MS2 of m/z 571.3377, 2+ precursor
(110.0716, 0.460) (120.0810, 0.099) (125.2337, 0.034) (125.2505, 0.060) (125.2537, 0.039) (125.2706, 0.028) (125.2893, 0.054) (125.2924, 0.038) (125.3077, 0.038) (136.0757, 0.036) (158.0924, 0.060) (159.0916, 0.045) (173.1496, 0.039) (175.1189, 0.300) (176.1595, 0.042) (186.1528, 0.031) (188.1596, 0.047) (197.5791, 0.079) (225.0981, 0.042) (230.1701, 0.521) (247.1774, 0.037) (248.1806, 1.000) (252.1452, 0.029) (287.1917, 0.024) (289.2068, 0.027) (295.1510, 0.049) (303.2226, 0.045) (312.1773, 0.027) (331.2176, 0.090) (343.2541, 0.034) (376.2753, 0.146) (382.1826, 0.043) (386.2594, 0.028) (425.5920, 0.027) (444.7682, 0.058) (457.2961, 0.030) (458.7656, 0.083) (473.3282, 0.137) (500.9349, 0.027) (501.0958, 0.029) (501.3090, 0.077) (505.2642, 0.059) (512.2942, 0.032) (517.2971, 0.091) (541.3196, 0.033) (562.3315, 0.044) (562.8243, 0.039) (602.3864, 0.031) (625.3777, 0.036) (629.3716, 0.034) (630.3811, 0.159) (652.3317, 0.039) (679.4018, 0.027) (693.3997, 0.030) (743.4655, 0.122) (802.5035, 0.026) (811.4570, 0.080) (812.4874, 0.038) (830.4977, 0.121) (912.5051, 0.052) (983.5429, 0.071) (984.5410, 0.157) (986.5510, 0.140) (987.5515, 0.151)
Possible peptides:
1. (+229.16)-TWLLSHR (prob. 99%)
Modifications: a TMT 6/10/11-plex tag on the N-terminus | Molecular formula: C50[13C]4H85N14[15N]O12 | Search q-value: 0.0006 | Measured neutral mass: 1140.661 Da | Stretches of unproven order: none
Peak assignments:
(110.0716, 0.460)[Imm-H] (120.0810, 0.099)[?] (125.2337, 0.034)[?] (125.2505, 0.060)[?] (125.2537, 0.039)[?] (125.2706, 0.028)[?] (125.2893, 0.054)[?] (125.2924, 0.038)[?] (125.3077, 0.038)[?] (136.0757, 0.036)[?] (158.0924, 0.060)[y1-NH3] (159.0916, 0.045)[Imm-W] (173.1496, 0.039)[?] (175.1189, 0.300)[y1] (176.1595, 0.042)[?] (186.1528, 0.031)[?] (188.1596, 0.047)[?] (197.5791, 0.079)[?] (225.0981, 0.042)[?] (230.1701, 0.521)[cleaved tag] (247.1774, 0.037)[?] (248.1806, 1.000)[?] (252.1452, 0.029)[?] (287.1917, 0.024)[?] (289.2068, 0.027)[?] (295.1510, 0.049)[y2-NH3] (303.2226, 0.045)[a1] (312.1773, 0.027)[y2] (331.2176, 0.090)[b1] (343.2541, 0.034)[?] (376.2753, 0.146)[?] (382.1826, 0.043)[y3-NH3] (386.2594, 0.028)[?] (425.5920, 0.027)[?] (444.7682, 0.058)[?] (457.2961, 0.030)[?] (458.7656, 0.083)[?] (473.3282, 0.137)[?] (500.9349, 0.027)[?] (501.0958, 0.029)[?] (501.3090, 0.077)[?] (505.2642, 0.059)[?] (512.2942, 0.032)[y4] (517.2971, 0.091)[b2] (541.3196, 0.033)[?] (562.3315, 0.044)[precursor-H2O^2+] (562.8243, 0.039)[precursor-NH3^2+] (602.3864, 0.031)[a3] (625.3777, 0.036)[y5] (629.3716, 0.034)[?] (630.3811, 0.159)[b3] (652.3317, 0.039)[?] (679.4018, 0.027)[?] (693.3997, 0.030)[?] (743.4655, 0.122)[b4] (802.5035, 0.026)[a5] (811.4570, 0.080)[y6] (812.4874, 0.038)[b5-H2O] (830.4977, 0.121)[b5] (912.5051, 0.052)[?] (983.5429, 0.071)[?] (984.5410, 0.157)[?] (986.5510, 0.140)[?] (987.5515, 0.151)[?]

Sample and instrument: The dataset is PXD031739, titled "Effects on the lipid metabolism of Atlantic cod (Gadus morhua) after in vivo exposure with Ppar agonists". Sample: Gadus morhua. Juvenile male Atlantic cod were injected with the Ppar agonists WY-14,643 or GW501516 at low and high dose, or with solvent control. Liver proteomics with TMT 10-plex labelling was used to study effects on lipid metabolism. Sample details: material: liver. Cleaved with trypsin. Mass spectrometer: Q Exactive. Fragmentation method: HCD.